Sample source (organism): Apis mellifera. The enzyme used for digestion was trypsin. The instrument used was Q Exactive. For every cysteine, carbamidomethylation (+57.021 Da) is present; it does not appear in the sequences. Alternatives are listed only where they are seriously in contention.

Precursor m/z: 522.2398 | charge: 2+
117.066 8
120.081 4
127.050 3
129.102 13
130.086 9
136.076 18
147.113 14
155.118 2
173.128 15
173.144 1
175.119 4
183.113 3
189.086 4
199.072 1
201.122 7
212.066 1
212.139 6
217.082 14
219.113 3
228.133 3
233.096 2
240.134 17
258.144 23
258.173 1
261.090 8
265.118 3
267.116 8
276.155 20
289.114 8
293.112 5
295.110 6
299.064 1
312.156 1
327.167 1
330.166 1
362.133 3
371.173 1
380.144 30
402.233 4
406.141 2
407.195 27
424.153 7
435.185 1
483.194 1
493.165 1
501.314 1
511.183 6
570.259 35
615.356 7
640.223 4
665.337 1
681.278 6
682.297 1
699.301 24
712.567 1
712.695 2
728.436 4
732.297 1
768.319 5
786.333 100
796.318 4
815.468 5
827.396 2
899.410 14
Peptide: GSLSEYMEK
Confidence: very strong
Other contenders: none
Mods: none
Chemical formula: C44H70N10O17S
Monoisotopic mass: 1042.4641 Da
Mass error: +0.9 ppm
Explained intensity: 84%
Backbone bonds with an ion: 7 of 8
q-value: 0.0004
Residues whose order the peaks leave open: G1-S2
Fragment annotation:
147.113: y1
276.155: y2
407.195: y3
570.259: y4
699.301: y5
786.333: y6
899.410: y7
258.144: b3
768.319: b7
129.102: y1-H2O
130.086: y1-NH3
127.050: b2-H2O
240.134: b3-H2O
327.167: b4-H2O
117.066: a2
173.128: int SL-CO
183.113: int SL-H2O
189.086: int SE-CO
199.072: int SE-H2O
201.122: int SL
217.082: int SE
233.096: int ME-CO
261.090: int ME
265.118: int EY-CO
267.116: int YM-CO
293.112: int EY
295.110: int YM
312.156: int LSE-H2O
330.166: int LSE
362.133: int SEY-H2O
380.144: int SEY
406.141: int EYM-H2O
424.153: int EYM
511.183: int SEYM
136.076: imm(Y)